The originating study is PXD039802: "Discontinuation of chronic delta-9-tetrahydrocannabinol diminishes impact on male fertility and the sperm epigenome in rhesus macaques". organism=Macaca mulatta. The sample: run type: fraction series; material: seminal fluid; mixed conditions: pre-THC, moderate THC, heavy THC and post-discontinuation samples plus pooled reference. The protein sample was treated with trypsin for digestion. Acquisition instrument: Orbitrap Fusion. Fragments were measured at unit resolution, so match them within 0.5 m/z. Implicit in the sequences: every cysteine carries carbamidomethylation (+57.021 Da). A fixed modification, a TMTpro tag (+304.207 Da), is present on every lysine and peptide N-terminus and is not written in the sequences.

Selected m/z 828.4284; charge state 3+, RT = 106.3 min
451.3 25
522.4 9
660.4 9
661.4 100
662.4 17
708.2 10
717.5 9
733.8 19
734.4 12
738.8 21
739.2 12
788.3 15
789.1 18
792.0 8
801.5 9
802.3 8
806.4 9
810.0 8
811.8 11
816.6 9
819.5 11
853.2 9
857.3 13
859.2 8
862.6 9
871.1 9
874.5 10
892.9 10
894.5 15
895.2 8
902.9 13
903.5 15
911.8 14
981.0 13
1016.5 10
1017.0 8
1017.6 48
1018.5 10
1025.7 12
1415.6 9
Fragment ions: 451.3 -> y1+, 661.4 -> y3+, 662.4 -> y3+ isotope, 717.5 -> b3+, 733.8 -> y9++, 788.3 -> b10++, 819.5 -> y11++, 902.9 -> b12-H2O++, 903.5 -> b5+, 911.8 -> b12++, 1017.0 -> b14++, 1017.6 -> b6+, 1018.5 -> b6+ isotope, 1415.6 -> b9+
Candidates:
- LWLEGNPWDCSCPLK 99%
Chemical formula: C100[13C]14H173N23[15N]4O30S2
Matched intensity: 53%
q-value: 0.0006
Measured neutral mass: 2482.263 Da